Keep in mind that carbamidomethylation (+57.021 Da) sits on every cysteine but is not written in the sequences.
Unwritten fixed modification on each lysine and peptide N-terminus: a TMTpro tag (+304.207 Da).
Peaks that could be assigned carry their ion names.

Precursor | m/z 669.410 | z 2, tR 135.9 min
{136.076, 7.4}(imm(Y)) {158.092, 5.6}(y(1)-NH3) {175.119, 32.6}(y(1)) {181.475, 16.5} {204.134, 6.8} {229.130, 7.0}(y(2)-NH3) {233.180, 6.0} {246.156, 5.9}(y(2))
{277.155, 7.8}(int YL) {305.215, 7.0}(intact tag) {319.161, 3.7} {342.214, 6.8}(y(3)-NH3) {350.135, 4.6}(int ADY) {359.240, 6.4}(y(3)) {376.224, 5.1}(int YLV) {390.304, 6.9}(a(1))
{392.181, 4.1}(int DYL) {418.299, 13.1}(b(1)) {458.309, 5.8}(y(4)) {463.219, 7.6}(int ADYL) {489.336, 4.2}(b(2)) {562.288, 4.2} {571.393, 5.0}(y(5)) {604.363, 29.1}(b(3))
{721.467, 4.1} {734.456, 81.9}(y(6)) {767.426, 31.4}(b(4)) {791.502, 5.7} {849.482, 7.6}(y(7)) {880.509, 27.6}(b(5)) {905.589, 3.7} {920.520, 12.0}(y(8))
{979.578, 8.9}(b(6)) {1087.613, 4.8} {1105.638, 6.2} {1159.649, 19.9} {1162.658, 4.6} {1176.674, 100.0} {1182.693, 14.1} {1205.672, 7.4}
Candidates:
- LADYLVLAR [confident]
Explained intensity: 62%
Cleavages seen: 8 of 8
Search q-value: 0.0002
Species: Mus musculus
Order not fixed by the main ion series: none

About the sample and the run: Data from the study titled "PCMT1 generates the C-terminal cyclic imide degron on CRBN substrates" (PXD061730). Organisms in this study: Homo sapiens and Mus musculus. Sample details: run type: fraction series; material: hippocampus; tmt channels: wild type and Crbn knockout mice (4 each); fraction: 4. The protease used was trypsin. Mass spectrometer: Orbitrap Eclipse. Fragmentation method: HCD.